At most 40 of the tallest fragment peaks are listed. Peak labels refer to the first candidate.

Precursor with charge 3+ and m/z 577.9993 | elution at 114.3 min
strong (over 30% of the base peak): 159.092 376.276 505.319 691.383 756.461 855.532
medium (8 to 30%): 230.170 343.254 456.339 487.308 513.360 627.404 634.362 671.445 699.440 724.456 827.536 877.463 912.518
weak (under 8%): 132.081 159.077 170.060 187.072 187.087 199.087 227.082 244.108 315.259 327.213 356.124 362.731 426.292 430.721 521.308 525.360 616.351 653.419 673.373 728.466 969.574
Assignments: 376.276 [y1 +K(tmt)], 505.319 [y2 +E], 634.362 [y3 +E], 691.383 [y4 +G], 877.463 [y5 +W], 343.254 [b1 +(tmt)-I], 456.339 [b2 +L], 513.360 [b3 +G], 699.440 [b4 +W], 756.461 [b5 +G], 855.532 [b6 +V], 487.308 [y2-H2O], 616.351 [y3-H2O], 673.373 [y4-H2O], 430.721 [y5-NH3²⁺], 315.259 [a1], 671.445 [a4], 728.466 [a5], 827.536 [a6], 159.077 [int GE-CO], 187.072 [int GE], 244.108 [int GW], 159.092 [immonium W], 230.170 [tag ion]
Proposed peptide: (tmt)-ILGWGVWGEEK(tmt) [99%]
Formula: C77[13C]8H128N16[15N]2O20
Mass error: -0.0 ppm
Explained intensity: 85%
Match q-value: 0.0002
Source protein: Cathepsin B, isoform A (CtsB, Q9VY87)
Position in protein: 288-298
Order taken from the database: none

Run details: Organism of origin: Drosophila melanogaster. Sample details: run type: fraction series; strain: w1118; material: thorax (skeletal muscle), male; mixed conditions: age 1 week and 8 weeks; fraction: 15. The proteins had been digested by trypsin. How were the spectra acquired? On Orbitrap Fusion, using HCD.